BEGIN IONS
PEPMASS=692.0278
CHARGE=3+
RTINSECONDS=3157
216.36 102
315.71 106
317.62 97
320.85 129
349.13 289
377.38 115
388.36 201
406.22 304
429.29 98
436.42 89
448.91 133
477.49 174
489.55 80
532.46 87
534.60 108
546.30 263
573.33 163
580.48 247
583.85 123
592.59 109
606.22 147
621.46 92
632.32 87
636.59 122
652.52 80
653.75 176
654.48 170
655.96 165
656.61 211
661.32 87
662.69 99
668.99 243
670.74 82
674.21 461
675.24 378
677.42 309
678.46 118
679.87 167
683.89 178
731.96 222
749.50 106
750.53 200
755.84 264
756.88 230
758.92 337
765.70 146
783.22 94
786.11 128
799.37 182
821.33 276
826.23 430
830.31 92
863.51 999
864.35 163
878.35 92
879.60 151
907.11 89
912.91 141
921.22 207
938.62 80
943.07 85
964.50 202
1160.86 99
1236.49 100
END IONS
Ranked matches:
  TVNNLQLIDVTLDASAGDSK - 99%
Elemental formula: C87H148N24O34; Bond coverage: 8 of 19; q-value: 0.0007; Residues the ladder does not order: T1-N4, L5-D9, V10-T11, D13-S15, S19-K20
Ion assignments:
m/z 349.13: y3
m/z 406.22: y4
m/z 429.29: b4
m/z 532.46: y11^2
m/z 546.30: y6-H2O
m/z 652.52: b6-H2O
m/z 750.53: y8
m/z 799.37: b15^2
m/z 826.23: b16-H2O^2
m/z 863.51: y9
m/z 864.35: y9 isotope
m/z 879.60: b8-NH3
m/z 921.22: b18^2
m/z 964.50: y10 or b19^2

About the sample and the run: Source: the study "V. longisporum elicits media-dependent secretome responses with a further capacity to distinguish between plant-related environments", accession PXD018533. Origin (species): Verticillium longisporum. Proteins were subjected to digestion with trypsin. Instrument: LTQ Orbitrap Velos (fragmentation by CID). Low-resolution MS/MS; allow 0.5 m/z on fragment masses.